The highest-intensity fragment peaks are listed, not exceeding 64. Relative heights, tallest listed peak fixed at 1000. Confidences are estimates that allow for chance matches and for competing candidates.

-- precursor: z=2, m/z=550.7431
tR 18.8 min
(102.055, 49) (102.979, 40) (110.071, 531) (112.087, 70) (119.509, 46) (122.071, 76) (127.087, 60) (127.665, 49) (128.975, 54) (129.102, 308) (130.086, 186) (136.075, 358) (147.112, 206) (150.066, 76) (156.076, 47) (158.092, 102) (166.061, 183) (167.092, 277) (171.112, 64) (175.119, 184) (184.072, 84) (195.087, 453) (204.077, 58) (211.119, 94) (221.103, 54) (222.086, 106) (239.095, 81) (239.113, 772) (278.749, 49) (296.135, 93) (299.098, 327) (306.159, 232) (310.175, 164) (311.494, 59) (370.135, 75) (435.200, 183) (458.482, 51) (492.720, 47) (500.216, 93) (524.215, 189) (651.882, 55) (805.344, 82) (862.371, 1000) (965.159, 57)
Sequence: THGGPTDEMR
Confidence in the match: confident
Competing matches: none
PTMs: none
Calculated mass: 1099.4717 Da
Precursor error: -0.0 ppm
Intensity explained: 58%
Bond coverage: 6 of 9
Precursor neutral mass: 1099.472 Da
Ions assigned:
m/z 102.055: imm E
m/z 110.071: imm H
m/z 112.087: imm R-NH3
m/z 158.092: y1-NH3
m/z 167.092: int(HG-CO)
m/z 175.119: y1
m/z 195.087: int(HG)
m/z 211.119: a2
m/z 221.103: b2-H2O
m/z 239.113: b2
m/z 296.135: b3
m/z 306.159: y2
m/z 435.200: y3
m/z 500.216: y9^2
m/z 805.344: y7
m/z 862.371: y8

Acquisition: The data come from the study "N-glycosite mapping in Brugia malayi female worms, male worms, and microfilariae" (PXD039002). Organism: Brugia malayi. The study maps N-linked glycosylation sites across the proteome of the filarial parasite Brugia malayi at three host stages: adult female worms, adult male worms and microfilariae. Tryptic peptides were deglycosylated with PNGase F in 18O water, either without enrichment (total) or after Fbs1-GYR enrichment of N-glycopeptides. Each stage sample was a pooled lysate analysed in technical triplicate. Worm lysis in SDS/DTT, FASP trypsin digestion, optional Fbs1-GYR N-glycopeptide enrichment, PNGase F deglycosylation in 18O water; nanoLC C18 (Aurora 25 cm) 180 min gradient, Q Exactive, top-10 stepped-energy HCD, technical triplicates. Conditions of this sample: material: whole worms; time: adult female; treatment: PNGase F deglycosylation in 18O water; extract: total tryptic peptides (no enrichment). Protease used: trypsin. These are HCD spectra acquired on Q Exactive.